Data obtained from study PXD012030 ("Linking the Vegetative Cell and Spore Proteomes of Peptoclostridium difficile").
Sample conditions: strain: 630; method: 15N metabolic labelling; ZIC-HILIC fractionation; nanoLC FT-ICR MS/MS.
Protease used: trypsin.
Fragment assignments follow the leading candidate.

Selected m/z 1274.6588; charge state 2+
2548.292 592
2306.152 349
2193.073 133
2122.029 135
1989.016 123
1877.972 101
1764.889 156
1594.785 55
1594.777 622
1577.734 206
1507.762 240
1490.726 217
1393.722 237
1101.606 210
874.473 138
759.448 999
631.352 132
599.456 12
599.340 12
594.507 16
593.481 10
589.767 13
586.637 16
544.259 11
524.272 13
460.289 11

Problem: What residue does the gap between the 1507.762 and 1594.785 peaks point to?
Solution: Between the peaks lies a gap of 87.023, matching serine (S), for which the residue mass is 87.032.

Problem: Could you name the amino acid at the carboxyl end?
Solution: R (arginine).

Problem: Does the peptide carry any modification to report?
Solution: Affirmative: deamidation on N5.

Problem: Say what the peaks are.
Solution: 460.289: y4 | 631.352: y6 | 759.448: y7 | 874.473: y8 | 1101.606: y10 | 1393.722: y12 | 1507.762: y13 | 1594.785: y14 | 1764.889: y16 | 1877.972: y17 | 2122.029: y19 | 2193.073: y20 | 2306.152: y21 | 1490.726: y13-NH3 | 1989.016: y18-H2O | 524.272: b5-H2O | 2548.292: p

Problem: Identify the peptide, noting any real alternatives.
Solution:
#1 LEIAN(+0.98)EIGLSNYENIDKGNLTAR, 0.85
#2 LEIANEIGLSNYENIDKGNLTAR as its M+1 isotope, 0.10
Deamidation and a 13C precursor both add about 1 Da.

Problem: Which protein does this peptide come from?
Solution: Small, acid-soluble spore protein beta (sspB, Q17ZZ3), residues 21 to 43.

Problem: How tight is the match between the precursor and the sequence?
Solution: Calc. m/z 1274.6481, error +8.4 ppm.

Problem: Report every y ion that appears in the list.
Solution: y4, y6, y7, y8, y10, y12, y13, y14, y16, y17, y19, y20 and y21.